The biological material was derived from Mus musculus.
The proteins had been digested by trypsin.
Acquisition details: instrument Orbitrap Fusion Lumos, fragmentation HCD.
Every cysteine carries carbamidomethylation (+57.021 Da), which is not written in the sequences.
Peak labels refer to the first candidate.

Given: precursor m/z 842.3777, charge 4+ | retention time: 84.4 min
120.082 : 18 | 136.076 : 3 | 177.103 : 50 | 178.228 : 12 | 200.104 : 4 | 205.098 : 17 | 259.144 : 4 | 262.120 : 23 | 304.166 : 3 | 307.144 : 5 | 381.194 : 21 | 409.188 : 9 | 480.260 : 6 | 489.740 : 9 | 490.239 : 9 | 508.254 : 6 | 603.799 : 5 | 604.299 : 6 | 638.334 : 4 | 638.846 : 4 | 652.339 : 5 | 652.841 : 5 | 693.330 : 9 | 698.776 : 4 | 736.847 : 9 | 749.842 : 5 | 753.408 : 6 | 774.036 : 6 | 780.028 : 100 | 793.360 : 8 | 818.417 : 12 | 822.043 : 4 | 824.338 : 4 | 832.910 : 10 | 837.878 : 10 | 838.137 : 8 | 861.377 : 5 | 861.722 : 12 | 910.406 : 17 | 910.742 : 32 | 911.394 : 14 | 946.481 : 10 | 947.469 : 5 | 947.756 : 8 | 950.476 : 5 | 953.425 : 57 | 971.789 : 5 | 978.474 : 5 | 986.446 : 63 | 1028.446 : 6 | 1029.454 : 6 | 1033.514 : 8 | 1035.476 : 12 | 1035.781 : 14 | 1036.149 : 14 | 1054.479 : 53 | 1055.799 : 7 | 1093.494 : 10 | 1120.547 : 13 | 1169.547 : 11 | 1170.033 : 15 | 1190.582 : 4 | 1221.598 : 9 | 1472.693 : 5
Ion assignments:
120.082,F immonium
136.076,Y immonium
177.103,a_2
205.098,b_2
262.120,b_3
304.166,y_2
381.194,a_4
409.188,b_4
480.260,a_5
489.740,y_8²⁺
490.239,b_5-H2O
508.254,b_5
603.799,y_10²⁺
604.299,y_10²⁺+i
749.842,y_12²⁺
793.360,y_6
837.878,precursor-H2O⁴⁺
838.137,precursor-NH3⁴⁺
861.722,y_22³⁺
910.742,y_23³⁺
978.474,y_8
1028.446,b_9
1029.454,b_9+i
1035.781,y_26³⁺
1093.494,y_9
1170.033,y_20²⁺
Hits:
- GFGFVEFEDPR[+0.9840]DADDAVYELDGKELCSER, probability 0.15
- GFGFVEFEDPRDADDAVYELDGKELCSER as its M+1 isotope, probability 0.10
Either deamidation, or the instrument picked a heavier isotope.